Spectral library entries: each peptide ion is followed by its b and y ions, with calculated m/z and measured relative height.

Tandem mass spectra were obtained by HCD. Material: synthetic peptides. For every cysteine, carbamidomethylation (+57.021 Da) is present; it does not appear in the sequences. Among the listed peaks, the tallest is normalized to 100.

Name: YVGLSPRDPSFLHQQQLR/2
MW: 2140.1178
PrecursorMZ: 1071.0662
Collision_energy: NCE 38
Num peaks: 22
175.119 34 y(1)
263.139 20 b(2)
288.203 9 y(2)
320.160 46 b(3)
416.262 4 y(3)
544.320 10 y(4)
627.341 4 y(10)^2+
672.379 19 y(5)
773.430 10 b(7)
809.438 21 y(6)
811.432 14 y(13)^2+
854.948 4 y(14)^2+
863.439 5 b(15)^2+
888.457 77 b(8)
922.522 12 y(7)
1069.590 3 y(8)
1072.542 5 b(10)
1219.611 9 b(11)
1253.675 100 y(10)
1332.695 16 b(12)
1368.702 10 y(11)
1469.754 4 b(13)

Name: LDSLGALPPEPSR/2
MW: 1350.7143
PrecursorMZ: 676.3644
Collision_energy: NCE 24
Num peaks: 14
229.118 2 b(2)
316.150 7 b(3)
341.680 2 y(6)^2+
359.204 4 y(3)
486.256 1 b(5)
557.293 13 b(6)
585.299 4 y(5)
670.377 16 b(7)
682.352 100 y(6)
795.436 15 y(7)
866.473 5 y(8)
923.495 18 y(9)
1036.579 1 y(10)
1123.611 2 y(11)

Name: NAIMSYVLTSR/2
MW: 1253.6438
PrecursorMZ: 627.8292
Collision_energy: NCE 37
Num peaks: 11
175.119 18 y(1)
186.087 49 b(2)
262.151 4 y(2)
299.171 47 b(3)
363.199 8 y(3)
476.283 15 y(4)
575.351 16 y(5)
738.414 17 y(6)
825.446 63 y(7)
956.487 100 y(8)
1069.571 29 y(9)

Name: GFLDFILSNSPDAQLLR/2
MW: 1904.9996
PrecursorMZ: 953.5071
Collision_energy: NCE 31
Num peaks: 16
175.119 21 y(1)
205.097 24 b(2)
318.181 17 b(3)
401.287 6 y(3)
433.208 26 b(4)
580.277 24 b(5)
600.383 34 y(5)
693.361 17 b(6)
715.410 5 y(6)
806.445 4 b(7)
812.462 40 y(7)
899.495 36 y(8)
1013.537 46 y(9)
1100.569 100 y(10)
1213.654 89 y(11)
1326.738 31 y(12)

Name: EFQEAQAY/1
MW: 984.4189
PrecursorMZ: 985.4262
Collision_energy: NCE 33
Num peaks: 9
182.081 29 y(1)
253.118 7 y(2)
277.118 21 b(2)
381.177 7 y(3)
405.177 100 b(3)
534.219 55 b(4)
605.257 38 b(5)
733.315 12 b(6)
804.352 14 b(7)

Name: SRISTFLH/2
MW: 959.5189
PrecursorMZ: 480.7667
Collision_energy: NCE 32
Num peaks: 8
156.077 100 y(1)
244.140 2 b(2)
269.161 9 y(2)
545.304 10 b(5)
604.309 2 y(5)
692.373 40 b(6)
717.393 2 y(6)
805.457 49 b(7)

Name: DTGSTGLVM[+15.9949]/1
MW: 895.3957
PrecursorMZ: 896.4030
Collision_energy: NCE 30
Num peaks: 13
166.053 49 y(1)
217.082 6 b(2)
265.122 100 y(2)
274.103 12 b(3)
361.135 8 b(4)
378.206 16 y(3)
435.227 17 y(4)
462.183 4 b(5)
519.205 38 b(6)
536.275 18 y(5)
632.289 64 b(7)
680.328 4 y(7)
731.357 18 b(8)

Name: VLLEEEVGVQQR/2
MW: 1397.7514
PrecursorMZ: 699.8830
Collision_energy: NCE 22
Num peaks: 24
175.119 8 y(1)
213.160 54 b(2)
303.178 15 y(2)
326.244 21 b(3)
431.236 50 y(3)
455.286 17 b(4)
472.743 2 y(8)^2+
530.305 16 y(4)
537.265 3 y(9)^2+
584.329 12 b(5)
587.326 100 y(5)
593.807 43 y(10)^2+
650.349 7 y(11)^2+
686.394 33 y(6)
713.372 22 b(6)
812.440 22 b(7)
815.437 21 y(7)
869.461 9 b(8)
944.480 25 y(8)
968.530 11 b(9)
1073.522 23 y(9)
1096.589 2 b(10)
1186.606 19 y(10)
1224.647 1 b(11)

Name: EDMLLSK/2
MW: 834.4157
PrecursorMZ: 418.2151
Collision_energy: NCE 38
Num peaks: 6
147.113 46 y(1)
234.145 100 y(2)
245.077 8 b(2)
347.229 38 y(3)
460.313 19 y(4)
591.353 5 y(5)

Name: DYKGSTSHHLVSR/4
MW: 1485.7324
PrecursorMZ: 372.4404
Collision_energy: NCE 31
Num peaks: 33
175.119 38 y(1)
204.100 1 b(3)^2+
237.655 3 y(4)^2+
250.145 2 y(6)^3+
262.151 68 y(2)
276.127 2 b(5)^2+
279.098 4 b(2)
279.156 5 y(7)^3+
306.185 81 y(5)^2+
312.839 4 y(8)^3+
341.849 4 y(9)^3+
360.856 7 y(10)^3+
361.219 90 y(3)
374.714 61 y(6)^2+
403.555 19 y(11)^3+
407.193 3 b(3)
418.230 54 y(7)^2+
457.909 6 y(12)^3+
464.214 12 b(4)
468.754 32 y(8)^2+
474.303 100 y(4)
507.225 6 b(9)^2+
512.270 13 y(9)^2+
540.781 64 y(10)^2+
551.246 8 b(5)
563.767 1 b(10)^2+
604.828 8 y(11)^2+
611.362 92 y(5)
652.294 2 b(6)
748.421 7 y(6)
835.453 4 y(7)
876.385 8 b(8)
936.501 2 y(8)

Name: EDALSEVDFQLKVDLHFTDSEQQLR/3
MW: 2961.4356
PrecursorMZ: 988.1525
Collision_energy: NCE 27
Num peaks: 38
175.119 10 y(1)
245.077 17 b(2)
316.114 70 b(3)
429.198 13 b(4)
516.230 10 b(5)
544.320 10 y(4)
630.802 17 y(10)^2+
645.273 10 b(6)
687.344 30 y(11)^2+
688.341 7 b(12)^2+
744.341 3 b(7)
744.857 7 y(12)^2+
760.395 23 y(6)
794.392 10 y(13)^2+
858.439 20 y(14)^2+
859.368 7 b(8)
875.422 13 y(7)
914.981 10 y(15)^2+
920.460 13 b(16)^2+
976.469 50 y(8)
979.010 20 y(16)^2+
993.994 7 b(17)^2+
1044.518 3 b(18)^2+
1052.545 33 y(17)^2+
1102.031 7 b(19)^2+
1110.058 53 y(18)^2+
1123.538 47 y(9)
1134.495 7 b(10)
1159.592 50 y(19)^2+
1224.114 30 y(20)^2+
1260.597 20 y(10)
1267.630 100 y(21)^2+
1324.172 13 y(22)^2+
1373.681 10 y(11)
1488.708 10 y(12)
1587.776 7 y(13)
1589.769 13 b(14)
1702.853 7 b(15)

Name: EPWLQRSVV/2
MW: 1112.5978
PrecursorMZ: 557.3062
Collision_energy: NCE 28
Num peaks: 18
118.086 21 y(1)
217.155 6 y(2)
227.103 4 b(2)
304.187 1 y(3)
351.219 2 y(6)^2+
413.182 3 b(3)
444.259 10 y(7)^2+
449.233 2 b(7)^2+
460.288 40 y(4)
492.785 20 y(8)^2+
498.767 3 b(8)^2+
526.266 2 b(4)
588.346 100 y(5)
701.430 61 y(6)
887.510 47 y(7)
897.458 2 b(7)
984.562 1 y(8)
996.526 3 b(8)